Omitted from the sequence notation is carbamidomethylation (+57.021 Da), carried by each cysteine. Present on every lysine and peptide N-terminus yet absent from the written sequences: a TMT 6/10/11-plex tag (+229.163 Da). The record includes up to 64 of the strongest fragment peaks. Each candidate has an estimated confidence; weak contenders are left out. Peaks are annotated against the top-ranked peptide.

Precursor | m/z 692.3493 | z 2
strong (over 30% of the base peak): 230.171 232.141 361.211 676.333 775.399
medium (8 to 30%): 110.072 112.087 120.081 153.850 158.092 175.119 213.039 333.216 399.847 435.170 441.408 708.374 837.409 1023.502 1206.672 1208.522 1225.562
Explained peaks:
  175.119 y1 +R
  232.141 y2 +G
  708.374 y6
  837.409 y7 +E
  361.211 b1 +M
  676.333 b3 +WE
  775.399 b4 +V
  158.092 y1-NH3
  333.216 a1
  112.087 imm. R-NH3
  120.081 imm. F
  230.171 whole tag
ID: MWEVFTEGR
Chance of being right: 0.99
Also possible: none close
PTMs: only the fixed ones
Calculated monoisotopic mass: 1382.6856 Da
Precursor mass error: -1.1 ppm
Matched intensity: 79%
Species: Homo sapiens
Measured neutral mass: 1382.684 Da

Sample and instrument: Sampled organism(s): Homo sapiens. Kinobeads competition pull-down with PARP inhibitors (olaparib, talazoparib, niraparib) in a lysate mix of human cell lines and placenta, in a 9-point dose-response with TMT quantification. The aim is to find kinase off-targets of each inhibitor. Recorded for this sample: material: lysate mix of HEK293, K-562, HepG2 cells and placenta; method: kinobeads pull-down, TMT labelled. Enzyme: trypsin.